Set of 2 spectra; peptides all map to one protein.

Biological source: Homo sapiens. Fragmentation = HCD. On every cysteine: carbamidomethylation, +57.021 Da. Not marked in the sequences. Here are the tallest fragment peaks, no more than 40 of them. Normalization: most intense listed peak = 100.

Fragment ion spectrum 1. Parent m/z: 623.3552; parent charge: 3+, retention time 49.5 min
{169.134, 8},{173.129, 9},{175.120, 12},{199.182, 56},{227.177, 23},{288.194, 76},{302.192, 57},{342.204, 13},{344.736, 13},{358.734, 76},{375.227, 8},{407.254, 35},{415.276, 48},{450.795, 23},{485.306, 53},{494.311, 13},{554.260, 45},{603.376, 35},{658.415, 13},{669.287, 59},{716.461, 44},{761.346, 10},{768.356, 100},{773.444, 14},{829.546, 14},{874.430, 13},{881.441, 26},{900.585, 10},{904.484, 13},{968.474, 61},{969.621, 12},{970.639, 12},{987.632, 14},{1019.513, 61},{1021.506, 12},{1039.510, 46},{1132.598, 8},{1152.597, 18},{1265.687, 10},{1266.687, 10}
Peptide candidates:
#1 RLHPVILASIVDSYER [firm, 99%]
Annotated peaks:
175.120 → y1
554.260 → y4
669.287 → y5
768.356 → y6
881.441 → y7
968.474 → y8
1039.510 → y9
1152.597 → y10
1265.687 → y11
407.254 → b3
603.376 → b5
302.192 → b5^2
716.461 → b6
358.734 → b6^2
829.546 → b7
415.276 → b7^2
900.585 → b8
450.795 → b8^2
494.311 → b9^2
1021.506 → y9-H2O
485.306 → b9-H2O^2
199.182 → internal IL-CO
227.177 → internal IL
1266.687 → y11 M+1

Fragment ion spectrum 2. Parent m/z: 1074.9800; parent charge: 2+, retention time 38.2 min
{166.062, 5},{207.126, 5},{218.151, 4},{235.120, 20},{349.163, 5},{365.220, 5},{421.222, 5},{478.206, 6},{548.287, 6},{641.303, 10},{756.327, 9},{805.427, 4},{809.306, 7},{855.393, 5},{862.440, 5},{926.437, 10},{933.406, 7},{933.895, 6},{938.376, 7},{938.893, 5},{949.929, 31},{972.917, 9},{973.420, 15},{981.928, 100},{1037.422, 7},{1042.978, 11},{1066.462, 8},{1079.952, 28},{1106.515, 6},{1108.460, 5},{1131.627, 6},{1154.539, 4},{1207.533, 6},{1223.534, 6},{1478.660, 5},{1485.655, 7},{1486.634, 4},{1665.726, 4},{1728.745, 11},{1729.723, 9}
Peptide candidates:
#1 SVPHNESEDEVAVDM(ox)EFAK [firm, 99%]
Annotated peaks:
218.151 → y2
365.220 → y3
641.303 → y5
756.327 → y6
855.393 → y7
926.437 → y8
1154.539 → y10
1485.655 → y13
1728.745 → y15
933.406 → y16^2
981.928 → y17^2
421.222 → b4
1223.534 → b11
862.440 → y8-CH4SO
949.929 → y17-CH4SO^2
972.917 → y17-H2O^2
973.420 → y17-NH3^2
1042.978 → prec-CH4SO^2
1066.462 → prec-NH3^2
207.126 → internal PH-CO
235.120 → internal PH
349.163 → internal PHN
478.206 → internal PHNE

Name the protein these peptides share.
Eukaryotic translation initiation factor 3 subunit F (EIF3F, O00303).

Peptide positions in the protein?
RLHPVILASIVDSYER (93-108), SVPHNESEDEVAVDMEFAK (136-154).

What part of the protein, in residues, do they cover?
The protein has 357 residues and they cover 35 of them (10%).